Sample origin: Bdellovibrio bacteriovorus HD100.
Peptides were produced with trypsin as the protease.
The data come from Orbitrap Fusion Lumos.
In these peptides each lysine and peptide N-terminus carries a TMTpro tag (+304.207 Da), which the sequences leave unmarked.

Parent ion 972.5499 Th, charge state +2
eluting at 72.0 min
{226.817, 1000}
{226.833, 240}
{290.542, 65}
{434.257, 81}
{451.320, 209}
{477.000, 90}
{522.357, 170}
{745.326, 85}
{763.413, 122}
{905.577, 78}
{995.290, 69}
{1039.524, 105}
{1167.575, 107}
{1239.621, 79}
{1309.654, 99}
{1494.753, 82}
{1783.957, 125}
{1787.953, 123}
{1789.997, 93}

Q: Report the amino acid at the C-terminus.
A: K, that is, lysine.

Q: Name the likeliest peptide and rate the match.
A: {"ESLEFEQAALAK": "99%"}

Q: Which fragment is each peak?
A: 434.257 (b1), 451.320 (y1), 522.357 (y2), 763.413 (b4), 905.577 (y6), 1039.524 (b6), 1167.575 (b7), 1309.654 (b9)

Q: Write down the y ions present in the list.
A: y1, y2 and y6.

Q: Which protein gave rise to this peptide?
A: Bacterioferritin (bfr, Q6MMV9), residues 91 to 102.

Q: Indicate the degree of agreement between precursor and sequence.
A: Theoretical m/z 972.5503; mass error -0.4 ppm.

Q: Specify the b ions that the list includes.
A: b1, b4, b6, b7 and b9.